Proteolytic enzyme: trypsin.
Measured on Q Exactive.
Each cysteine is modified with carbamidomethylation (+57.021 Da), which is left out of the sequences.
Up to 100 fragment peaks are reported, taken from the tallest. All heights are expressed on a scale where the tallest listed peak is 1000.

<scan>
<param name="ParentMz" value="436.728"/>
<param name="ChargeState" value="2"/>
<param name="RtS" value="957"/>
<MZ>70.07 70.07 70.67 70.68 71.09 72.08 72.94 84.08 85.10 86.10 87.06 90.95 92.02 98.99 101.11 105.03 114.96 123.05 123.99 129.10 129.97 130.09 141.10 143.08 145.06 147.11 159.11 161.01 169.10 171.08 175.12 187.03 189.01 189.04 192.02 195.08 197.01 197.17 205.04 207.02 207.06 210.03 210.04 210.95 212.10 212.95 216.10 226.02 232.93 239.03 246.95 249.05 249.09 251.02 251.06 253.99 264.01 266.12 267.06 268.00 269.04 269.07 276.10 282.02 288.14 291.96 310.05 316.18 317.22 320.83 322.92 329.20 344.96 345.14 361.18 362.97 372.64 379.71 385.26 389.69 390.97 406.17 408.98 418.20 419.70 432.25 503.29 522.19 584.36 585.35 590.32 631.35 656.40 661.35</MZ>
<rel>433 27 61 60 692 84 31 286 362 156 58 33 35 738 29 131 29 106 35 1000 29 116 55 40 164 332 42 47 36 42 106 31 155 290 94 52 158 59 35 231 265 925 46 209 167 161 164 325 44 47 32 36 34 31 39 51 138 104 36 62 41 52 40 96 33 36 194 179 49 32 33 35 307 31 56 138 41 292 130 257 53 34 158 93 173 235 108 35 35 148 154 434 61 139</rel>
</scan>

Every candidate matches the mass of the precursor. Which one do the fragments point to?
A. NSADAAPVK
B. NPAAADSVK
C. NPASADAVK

C, that is, NPASADAVK. The counts of b and y ions that match are 2 for A, 5 for B and 8 for C.

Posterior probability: 0.99
Peak annotations: 147.11 (y1+) | 317.22 (y3+) | 432.25 (y4+) | 503.29 (y5+) | 590.32 (y6+) | 661.35 (y7+) | 379.71 (y8++) | 212.10 (b2+) | 129.10 (y1-H2O+) | 130.09 (y1-NH3+) | 195.08 (b2-NH3+) | 266.12 (b3-NH3+) | 87.06 (a1+) | 70.07 (immonium P) | 72.08 (immonium V) | 84.08 (immonium K-NH3) | 101.11 (immonium K)